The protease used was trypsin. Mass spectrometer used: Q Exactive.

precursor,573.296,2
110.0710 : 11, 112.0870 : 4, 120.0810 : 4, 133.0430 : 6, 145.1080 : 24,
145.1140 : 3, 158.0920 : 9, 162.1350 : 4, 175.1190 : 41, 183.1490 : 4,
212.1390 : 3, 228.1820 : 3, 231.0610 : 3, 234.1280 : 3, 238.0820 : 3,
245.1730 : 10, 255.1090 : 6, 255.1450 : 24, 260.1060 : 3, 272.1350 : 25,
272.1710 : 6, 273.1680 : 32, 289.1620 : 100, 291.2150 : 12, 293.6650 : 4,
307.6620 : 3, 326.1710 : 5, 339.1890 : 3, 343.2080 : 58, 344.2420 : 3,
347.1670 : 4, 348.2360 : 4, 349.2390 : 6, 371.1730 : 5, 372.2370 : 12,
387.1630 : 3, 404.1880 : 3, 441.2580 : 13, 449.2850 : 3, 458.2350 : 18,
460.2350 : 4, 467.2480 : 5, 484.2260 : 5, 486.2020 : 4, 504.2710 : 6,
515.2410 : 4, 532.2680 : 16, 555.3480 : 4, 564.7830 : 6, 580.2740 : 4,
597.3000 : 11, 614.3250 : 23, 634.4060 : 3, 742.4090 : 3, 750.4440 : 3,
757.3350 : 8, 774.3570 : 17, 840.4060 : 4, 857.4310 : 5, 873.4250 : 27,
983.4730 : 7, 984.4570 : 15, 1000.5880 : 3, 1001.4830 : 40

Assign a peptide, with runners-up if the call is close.
[iTRAQ4plex]-QVC[Carbamidomethyl]PLDNR
Conf.: 99%

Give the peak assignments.
112.0870,imm(R-NH3)
133.0430,imm(C(cam))
145.1080,cleaved tag
158.0920,y1-NH3
175.1190,y1
245.1730,a1
260.1060,int VC[Carbamidomethyl]
272.1350,y2-NH3
273.1680,b1
289.1620,y2
326.1710,int PLD
344.2420,a2
371.1730,int C[Carbamidomethyl]PL
372.2370,b2
387.1630,y3-NH3
404.1880,y3
486.2020,int C[Carbamidomethyl]PLD
504.2710,a3
515.2410,b3-NH3
532.2680,b3
564.7830,p-NH3 2+
597.3000,y5-NH3
614.3250,y5
742.4090,b5
757.3350,y6-NH3
774.3570,y6
840.4060,b6-NH3
857.4310,b6
873.4250,y7

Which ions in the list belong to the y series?
y1, y2, y3, y5, y6 and y7.

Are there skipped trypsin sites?
Count: 0.

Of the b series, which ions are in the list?
b1, b2, b3, b5 and b6.